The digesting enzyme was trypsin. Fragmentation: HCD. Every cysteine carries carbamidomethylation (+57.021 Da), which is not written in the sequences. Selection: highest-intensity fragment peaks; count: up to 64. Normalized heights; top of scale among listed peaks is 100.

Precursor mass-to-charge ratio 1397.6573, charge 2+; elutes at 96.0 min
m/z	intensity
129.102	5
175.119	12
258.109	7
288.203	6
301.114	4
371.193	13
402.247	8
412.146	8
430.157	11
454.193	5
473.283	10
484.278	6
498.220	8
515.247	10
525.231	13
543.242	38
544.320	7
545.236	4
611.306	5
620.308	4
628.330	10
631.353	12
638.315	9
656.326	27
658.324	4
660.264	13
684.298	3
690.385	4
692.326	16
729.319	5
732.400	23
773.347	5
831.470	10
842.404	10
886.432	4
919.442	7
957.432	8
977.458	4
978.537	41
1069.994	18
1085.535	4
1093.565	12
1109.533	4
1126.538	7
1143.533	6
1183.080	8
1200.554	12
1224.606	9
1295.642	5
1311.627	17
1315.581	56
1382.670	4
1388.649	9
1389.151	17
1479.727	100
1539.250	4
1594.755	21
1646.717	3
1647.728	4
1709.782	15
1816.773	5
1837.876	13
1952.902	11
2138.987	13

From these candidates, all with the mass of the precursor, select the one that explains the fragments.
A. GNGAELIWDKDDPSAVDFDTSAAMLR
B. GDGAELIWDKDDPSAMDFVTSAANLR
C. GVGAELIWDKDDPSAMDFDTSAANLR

Candidate B. How many b and y ions does each candidate match? 5 for A, 34 for B and 8 for C.

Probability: 99%
Peak labels:
175.119,y1
258.109,GAE internal
288.203,y2
301.114,b4
371.193,GAEL internal
402.247,y3
412.146,b5-H2O
430.157,b5
473.283,y4
515.247,a6
525.231,b6-H2O
543.242,b6
544.320,y5
545.236,WDKD internal
628.330,a7
631.353,y6
638.315,b7-H2O
656.326,b7
732.400,y7
831.470,y8
842.404,b8
919.442,y17 2+
957.432,b9
978.537,y9
1069.994,y19 2+
1085.535,b10
1093.565,y10
1126.538,y20 2+
1183.080,y21 2+
1200.554,b11
1224.606,y11
1295.642,y12
1311.627,y24 2+
1315.581,b12
1382.670,y13
1388.649,parent-H2O 2+
1389.151,parent-NH3 2+
1479.727,y14
1594.755,y15
1709.782,y16
1816.773,b17
1837.876,y17
1952.902,y18
2138.987,y19